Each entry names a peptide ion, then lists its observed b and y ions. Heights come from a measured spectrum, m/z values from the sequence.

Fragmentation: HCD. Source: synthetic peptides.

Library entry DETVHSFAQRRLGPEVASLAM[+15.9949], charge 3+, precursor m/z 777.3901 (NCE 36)
166.053 : 999 = y1
237.090 : 509 = y2
245.077 : 200 = b2
346.124 : 120 = b3
350.174 : 20 = y3
582.252 : 50 = b5
664.329 : 20 = b11^2
669.284 : 20 = b6
749.381 : 10 = b13^2
862.429 : 70 = b15^2
874.959 : 20 = y16^2
943.489 : 40 = y17^2
990.998 : 140 = b18^2
993.023 : 20 = y18^2
1047.540 : 80 = b19^2
1083.059 : 40 = b20^2

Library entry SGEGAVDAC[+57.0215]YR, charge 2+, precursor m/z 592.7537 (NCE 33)
145.061 : 260 = b2
175.119 : 80 = y1
274.103 : 160 = b3
331.125 : 90 = b4
338.182 : 60 = y2
392.176 : 30 = y6^2
402.162 : 150 = b5
456.206 : 50 = y8^2
498.213 : 120 = y3
501.230 : 20 = b6
569.250 : 549 = y4
684.277 : 999 = y5
783.345 : 789 = y6
854.383 : 250 = y7
911.404 : 739 = y8
1040.447 : 50 = y9
1097.468 : 10 = y10

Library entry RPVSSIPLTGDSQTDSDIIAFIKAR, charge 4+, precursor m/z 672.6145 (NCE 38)
175.119 : 150 = y1
246.156 : 70 = y2
254.161 : 10 = b2
317.705 : 30 = y5^2
320.692 : 20 = b6^2
353.230 : 50 = b3
369.219 : 70 = b7^2
374.251 : 190 = y3
409.766 : 20 = y7^2
487.335 : 150 = y4
527.294 : 390 = b5
567.338 : 20 = y10^2
624.851 : 20 = y11^2
634.404 : 260 = y5
640.378 : 999 = b6
675.375 : 30 = y12^2
705.441 : 519 = y6
737.430 : 20 = b7
782.920 : 20 = y14^2
818.525 : 350 = y7
850.515 : 130 = b8
868.944 : 20 = y16^2
919.468 : 10 = y17^2
931.609 : 120 = y8
951.562 : 20 = b9
1008.584 : 10 = b10
1046.636 : 60 = y9
1123.611 : 20 = b11
1124.595 : 10 = y21^2
1133.668 : 110 = y10
1248.695 : 100 = y11
1349.742 : 110 = y12

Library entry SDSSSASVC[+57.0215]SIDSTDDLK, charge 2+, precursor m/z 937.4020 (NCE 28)
147.113 : 60 = y1
203.066 : 90 = b2
260.197 : 70 = y2
290.098 : 120 = b3
375.224 : 70 = y3
377.130 : 40 = b4
464.162 : 60 = b5
490.251 : 70 = y4
535.199 : 120 = b6
591.298 : 100 = y5
622.231 : 100 = b7
670.306 : 10 = y12^2
678.330 : 230 = y6
721.300 : 70 = b8
749.341 : 20 = y14^2
793.357 : 420 = y7
836.373 : 40 = y16^2
881.331 : 40 = b9
906.441 : 140 = y8
968.363 : 10 = b10
993.474 : 400 = y9
1081.447 : 30 = b11
1153.504 : 999 = y10
1252.573 : 330 = y11
1339.605 : 529 = y12
1410.642 : 160 = y13
1497.674 : 70 = y14
1584.706 : 30 = y15

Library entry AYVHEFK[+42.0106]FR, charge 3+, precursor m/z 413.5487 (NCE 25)
175.119 : 40 = y1
235.108 : 80 = b2
322.187 : 100 = y2
453.235 : 999 = y6^2
492.293 : 90 = y3
502.769 : 849 = y7^2
584.301 : 559 = y8^2
600.278 : 10 = b5
639.361 : 210 = y4
768.404 : 490 = y5
905.463 : 110 = y6

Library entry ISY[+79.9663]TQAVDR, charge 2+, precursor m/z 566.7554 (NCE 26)
175.119 : 190 = y1
201.123 : 380 = b2
290.146 : 340 = y2
389.214 : 270 = y3
444.153 : 150 = b3
460.251 : 430 = y4
466.697 : 30 = y7^2
510.213 : 939 = y8^2
545.201 : 110 = b4
588.310 : 300 = y5
673.259 : 80 = b5
689.358 : 509 = y6
744.296 : 50 = b6
843.365 : 30 = b7
932.387 : 779 = y7
958.392 : 30 = b8
1019.419 : 999 = y8

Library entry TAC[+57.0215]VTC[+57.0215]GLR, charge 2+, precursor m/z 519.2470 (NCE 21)
173.092 : 240 = b2
175.119 : 50 = y1
333.123 : 170 = b3
345.224 : 50 = y3
432.191 : 90 = b4
433.205 : 999 = y7^2
468.723 : 90 = y8^2
505.255 : 110 = y4
533.239 : 30 = b5
606.303 : 539 = y5
705.371 : 400 = y6
863.375 : 20 = b8
865.402 : 599 = y7

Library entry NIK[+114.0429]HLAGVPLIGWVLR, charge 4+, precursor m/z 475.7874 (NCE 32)
175.119 : 80 = y1
228.134 : 50 = b2
287.179 : 20 = y4^2
288.203 : 120 = y2
372.232 : 10 = y6^2
387.271 : 290 = y3
396.230 : 10 = b6^2
474.275 : 220 = b8^2
522.801 : 220 = b9^2
573.351 : 220 = y4
579.343 : 130 = b10^2
607.331 : 10 = b4
630.372 : 999 = y5
635.885 : 30 = b11^2
664.396 : 20 = b12^2
720.415 : 100 = b5
743.456 : 190 = y6
791.452 : 30 = b6
848.474 : 50 = b7
856.540 : 10 = y7
947.542 : 190 = b8
1157.679 : 10 = b10

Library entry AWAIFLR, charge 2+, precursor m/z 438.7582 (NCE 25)
175.119 : 30 = y1
258.124 : 330 = b2
288.203 : 20 = y2
329.161 : 80 = b3
403.240 : 30 = y6^2
435.271 : 130 = y3
548.355 : 220 = y4
619.393 : 999 = y5
805.472 : 20 = y6

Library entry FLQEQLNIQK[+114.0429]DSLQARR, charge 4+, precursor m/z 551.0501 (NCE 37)
175.119 : 260 = y1
215.138 : 20 = y5^3
261.160 : 190 = b2
265.662 : 10 = y4^2
322.204 : 20 = y5^2
331.220 : 10 = y2
365.720 : 480 = y6^2
389.218 : 80 = b3
402.257 : 30 = y3
423.233 : 200 = y7^2
443.585 : 30 = y10^3
518.261 : 60 = b4
530.316 : 30 = y4
544.302 : 370 = y8^2
608.331 : 719 = y9^2
646.320 : 50 = b5
664.873 : 599 = y10^2
685.375 : 20 = y16^3
721.895 : 999 = y11^2
730.432 : 280 = y6
759.404 : 30 = b6
778.437 : 559 = y12^2
836.439 : 20 = b13^2
842.466 : 330 = y13^2
845.459 : 40 = y7
906.987 : 250 = y14^2
1087.597 : 10 = y8